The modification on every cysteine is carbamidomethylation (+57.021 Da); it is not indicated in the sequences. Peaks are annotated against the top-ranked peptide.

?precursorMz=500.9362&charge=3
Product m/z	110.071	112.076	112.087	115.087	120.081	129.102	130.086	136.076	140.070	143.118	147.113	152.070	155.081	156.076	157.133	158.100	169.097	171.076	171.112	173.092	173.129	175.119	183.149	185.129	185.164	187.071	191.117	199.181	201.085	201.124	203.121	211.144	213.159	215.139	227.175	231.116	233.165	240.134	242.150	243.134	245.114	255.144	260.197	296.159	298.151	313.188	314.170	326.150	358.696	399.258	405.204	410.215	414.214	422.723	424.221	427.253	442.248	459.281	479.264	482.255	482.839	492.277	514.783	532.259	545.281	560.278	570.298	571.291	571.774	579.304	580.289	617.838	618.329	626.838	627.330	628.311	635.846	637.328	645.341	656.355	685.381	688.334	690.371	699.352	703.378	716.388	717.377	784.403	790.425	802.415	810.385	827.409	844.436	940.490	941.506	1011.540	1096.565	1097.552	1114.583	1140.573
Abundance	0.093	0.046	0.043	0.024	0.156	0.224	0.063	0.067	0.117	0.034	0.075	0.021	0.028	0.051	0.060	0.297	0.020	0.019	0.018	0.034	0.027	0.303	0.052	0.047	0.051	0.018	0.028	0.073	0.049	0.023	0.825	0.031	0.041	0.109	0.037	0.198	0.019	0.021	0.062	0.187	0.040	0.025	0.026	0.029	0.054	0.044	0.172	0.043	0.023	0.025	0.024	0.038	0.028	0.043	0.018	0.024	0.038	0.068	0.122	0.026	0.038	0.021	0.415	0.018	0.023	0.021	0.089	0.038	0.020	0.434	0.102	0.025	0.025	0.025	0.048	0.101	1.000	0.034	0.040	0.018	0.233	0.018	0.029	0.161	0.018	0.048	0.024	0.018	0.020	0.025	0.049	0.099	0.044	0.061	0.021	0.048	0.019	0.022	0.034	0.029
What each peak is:
* 112.087 = immonium R-NH3
* 157.133 = int(AL-CO)
* 173.092 = int(EA-CO)
* 175.119 = y1+
* 185.129 = int(AL)
* 185.164 = int(VL-CO)
* 187.071 = int(GE)
* 201.085 = int(EA)
* 203.121 = a2+
* 213.159 = int(VL)
* 215.139 = int(LE-CO)
* 231.116 = b2+
* 242.150 = int(LQ)
* 243.134 = int(LE)
* 313.188 = int(ALQ)
* 314.170 = y5-H2O++
* 358.696 = y6++
* 422.723 = y7++
* 427.253 = int(LEAL)
* 442.248 = y3-NH3+
* 459.281 = y3+
* 479.264 = y8++
* 514.783 = y9++
* 570.298 = y10-H2O++
* 571.291 = y4-NH3+
* 579.304 = y10++
* 626.838 = y11-H2O++
* 627.330 = y5-H2O+
* 628.311 = y5-NH3+
* 635.846 = y11++
* 645.341 = y5+
* 685.381 = y12++
* 699.352 = y6-NH3+
* 827.409 = y7-NH3+
* 844.436 = y7+
* 940.490 = y8-NH3+
* 1011.540 = y9-NH3+
* 1140.573 = y10-NH3+
Leading candidate: MVLEALQAGEQRR
How sure: 99%
Elemental formula: C62H109N21O20S | Calculated mass: 1499.7878 Da | Precursor error: -0.7 ppm | Bond coverage: 10 of 12 | Measured neutral mass: 1499.787 Da | Order taken from the database: G9-E10, Q11-R12

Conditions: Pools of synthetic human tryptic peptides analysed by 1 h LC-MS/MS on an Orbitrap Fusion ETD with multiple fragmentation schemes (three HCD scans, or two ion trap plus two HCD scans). Sample details: run type: standard. Ions fragmented via HCD. The sample consists of synthetic peptides.